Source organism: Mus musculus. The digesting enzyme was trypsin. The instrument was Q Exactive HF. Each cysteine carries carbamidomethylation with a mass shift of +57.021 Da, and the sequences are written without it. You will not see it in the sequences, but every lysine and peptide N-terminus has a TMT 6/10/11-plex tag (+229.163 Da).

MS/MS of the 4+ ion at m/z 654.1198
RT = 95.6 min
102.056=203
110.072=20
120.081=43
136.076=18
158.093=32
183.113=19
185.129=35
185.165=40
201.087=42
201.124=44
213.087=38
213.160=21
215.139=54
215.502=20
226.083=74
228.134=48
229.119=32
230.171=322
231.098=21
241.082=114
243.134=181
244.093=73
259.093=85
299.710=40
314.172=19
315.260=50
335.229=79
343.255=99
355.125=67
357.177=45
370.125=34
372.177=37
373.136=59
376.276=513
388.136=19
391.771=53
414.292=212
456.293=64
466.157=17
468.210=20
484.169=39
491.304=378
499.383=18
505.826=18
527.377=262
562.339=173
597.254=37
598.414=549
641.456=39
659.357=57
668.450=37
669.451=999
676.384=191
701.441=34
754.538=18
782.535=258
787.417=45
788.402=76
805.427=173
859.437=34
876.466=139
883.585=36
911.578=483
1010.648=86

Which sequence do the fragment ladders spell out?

The precursor at m/z 654.1198, charge 4+, has a neutral mass of 2612.450 Da.

Starting from water plus a proton (19.018), the y series reads from the C-terminus:
y1 376.276: +357.258 = K(+229.16)
y2 491.304: +115.028 = D
y3 562.339: +71.035 = A
y4 676.384: +114.045 = N
y5 805.427: +129.043 = E
y6 876.466: +71.039 = A
MH+ - last y ion: 1736.99 = a stretch that the mass alone does not identify

Stepping through the b ions from the N-terminus, beginning from a proton (1.007):
b1 343.255: +342.248 = L/I with the terminal +229.16
b2 414.292: +71.037 = A
b3 527.377: +113.085 = L/I
b4 598.414: +71.037 = A
b5 669.451: +71.037 = A
b6 782.535: +113.084 = L/I
b7 911.578: +129.043 = E
b8 1010.648: +99.070 = V

Between the cleavages of b 1010.648 and y 876.466, by the precursor mass: 727.35 = a stretch that the mass alone does not identify

Result: LALAALEV[727.35]AENADK, incomplete where a mass is shown. L is written for L/I.

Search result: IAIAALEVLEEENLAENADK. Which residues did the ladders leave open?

727.35: LEEENL, 727.339 by calculation
Peptide mass: 2612.431 Da (calculated).

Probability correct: 0.99
Peak assignments: 376.276 [y1], 491.304 [y2], 562.339 [y3], 676.384 [y4], 805.427 [y5], 876.466 [y6], 343.255 [b1], 414.292 [b2], 527.377 [b3], 598.414 [b4], 669.451 [b5], 782.535 [b6], 911.578 [b7], 1010.648 [b8], 659.357 [y4-NH3], 787.417 [y5-H2O], 788.402 [y5-NH3], 859.437 [y6-NH3], 315.260 [a1], 499.383 [a3], 641.456 [a5], 754.538 [a6], 883.585 [a7], 185.129 [internal-AI], 185.165 [internal-VL-CO], 201.087 [internal-AE], 201.124 [internal-EV-CO], 213.160 [internal-VL], 215.139 [internal-LE-CO], 226.083 [internal-EN-H2O], 228.134 [internal-NL], 229.119 [internal-EV], 231.098 [internal-EE-CO], 241.082 [internal-EE-H2O], 243.134 [internal-LE], 244.093 [internal-EN], 259.093 [internal-EE], 314.172 [internal-ALE], 355.125 [internal-EEN-H2O], 357.177 [internal-ENL], 370.125 [internal-EEE-H2O], 372.177 [internal-LEE], 373.136 [internal-EEN], 388.136 [internal-EEE], 102.056 [imm(E)], 230.171 [tag ion]